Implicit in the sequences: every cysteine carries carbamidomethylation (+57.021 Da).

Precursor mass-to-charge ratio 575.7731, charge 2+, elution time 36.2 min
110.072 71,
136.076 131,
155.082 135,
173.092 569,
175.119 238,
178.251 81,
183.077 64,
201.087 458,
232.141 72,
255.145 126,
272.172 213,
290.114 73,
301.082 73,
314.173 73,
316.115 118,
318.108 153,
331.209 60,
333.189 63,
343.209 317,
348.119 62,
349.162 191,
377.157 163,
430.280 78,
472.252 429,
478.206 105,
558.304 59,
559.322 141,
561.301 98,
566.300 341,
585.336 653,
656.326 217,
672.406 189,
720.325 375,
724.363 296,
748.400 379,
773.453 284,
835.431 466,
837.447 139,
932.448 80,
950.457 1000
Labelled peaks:
175.119	y1 +R
272.172	y2 +P
343.209	y3 +A
472.252	y4 +E
585.336	y5 +L
748.400	y6 +Y
835.431	y7 +S
950.457	y8 +D
201.087	b2 +AE
316.115	b3 +D
255.145	y2-NH3
932.448	y8-H2O
183.077	b2-H2O
173.092	a2
314.173	LEA internal
136.076	imm. Y
Plausible peptides:
1. AEDSYLEAPR [99%]
Modifications: none | Elemental formula: C49H75N13O19 | Precursor error: +1.2 ppm | Cleavages seen: 8 of 9 | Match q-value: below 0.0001 | Precursor neutral mass: 1149.532 Da | Residues whose order the peaks leave open: A1-E2

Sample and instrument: Taxon: Moorella thermoacetica ATCC 39073. Sample conditions: strain: ATCC 39073. Proteolytic enzyme: trypsin. Fragmentation: HCD; instrument: Orbitrap Fusion Lumos.